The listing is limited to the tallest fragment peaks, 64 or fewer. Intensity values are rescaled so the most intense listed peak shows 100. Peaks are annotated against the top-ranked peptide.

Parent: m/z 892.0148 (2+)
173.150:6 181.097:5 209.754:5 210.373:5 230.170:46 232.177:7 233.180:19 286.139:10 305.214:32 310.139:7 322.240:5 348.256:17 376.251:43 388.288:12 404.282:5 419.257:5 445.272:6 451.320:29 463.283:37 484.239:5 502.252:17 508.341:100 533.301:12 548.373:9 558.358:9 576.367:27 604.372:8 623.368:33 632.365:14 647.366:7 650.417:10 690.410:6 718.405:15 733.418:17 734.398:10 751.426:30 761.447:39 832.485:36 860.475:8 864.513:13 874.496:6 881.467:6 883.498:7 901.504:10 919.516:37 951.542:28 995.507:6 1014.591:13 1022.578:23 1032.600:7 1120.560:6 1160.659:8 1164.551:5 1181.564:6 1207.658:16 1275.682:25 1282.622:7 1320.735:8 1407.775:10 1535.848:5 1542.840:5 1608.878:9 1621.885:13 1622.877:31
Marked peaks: 451.320 y1, 508.341 y2, 623.368 y3, 751.426 y4, 864.513 y5, 951.542 y6, 1022.578 y7, 1207.658 y9, 1320.735 y10, 1407.775 y11, 376.251 b1, 463.283 b2, 576.367 b3, 761.447 b5, 832.485 b6, 919.516 b7, 1032.600 b8, 1160.659 b9, 1275.682 b10, 733.418 y4-H2O, 734.398 y4-NH3, 445.272 b2-H2O, 558.358 b3-H2O, 901.504 b7-H2O, 1014.591 b8-H2O, 348.256 a1, 548.373 a3, 883.498 p-NH3++, 305.214 cleaved tag
Peptide call: (+304.21)-ASLGQASIQN(+0.98)GK(+304.21) - 0.99
PTMs: a TMTpro tag on the N-terminus, deamidation on N10 and a TMTpro tag on K12 | Molecular formula: C64[13C]14H133N17[15N]4O25 | Calculated monoisotopic mass: 1782.0133 Da | Cleavages seen: 10 of 11 | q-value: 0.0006 | Neutral mass: 1782.015 Da

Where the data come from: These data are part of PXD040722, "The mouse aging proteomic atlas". The sample was prepared from Mus musculus. Sample details: strain: C57BL/6J; genotype: wild type; mixed in run: ages 6, 15, 24 and 30 months. The proteins were cleaved with trypsin. Data were collected on Orbitrap Fusion Lumos.